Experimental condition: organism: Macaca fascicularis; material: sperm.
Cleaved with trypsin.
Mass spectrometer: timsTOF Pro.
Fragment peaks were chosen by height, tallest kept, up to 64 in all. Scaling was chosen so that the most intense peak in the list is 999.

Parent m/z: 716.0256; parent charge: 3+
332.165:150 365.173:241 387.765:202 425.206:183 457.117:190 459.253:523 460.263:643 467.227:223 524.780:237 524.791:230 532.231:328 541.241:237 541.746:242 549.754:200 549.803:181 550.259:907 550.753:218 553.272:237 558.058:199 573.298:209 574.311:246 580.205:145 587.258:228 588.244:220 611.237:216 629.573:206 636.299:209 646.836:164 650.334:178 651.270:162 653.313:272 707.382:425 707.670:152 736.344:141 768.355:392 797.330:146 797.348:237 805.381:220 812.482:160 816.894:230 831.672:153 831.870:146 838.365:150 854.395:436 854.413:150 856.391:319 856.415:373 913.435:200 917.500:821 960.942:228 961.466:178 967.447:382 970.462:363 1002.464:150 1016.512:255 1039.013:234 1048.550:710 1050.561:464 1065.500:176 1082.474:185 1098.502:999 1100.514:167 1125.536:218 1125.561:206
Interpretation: PLARPPGLDMPFSNTTEFR
Posterior probability: 60%
Close rivals: n/a
Fragment ions:
y9: 1098.502
b9: 917.500
b10: 1048.550
b9++: 459.253
y7: 854.395
y5: 653.313
y18-NH3++: 1016.512
y9-NH3++ iso1: 541.746
b10++: 524.780
y9-NH3++: 541.241
y14-H2O++: 797.348
b11++: 573.298
y5-NH3: 636.299
y9++: 549.754
b12++: 646.836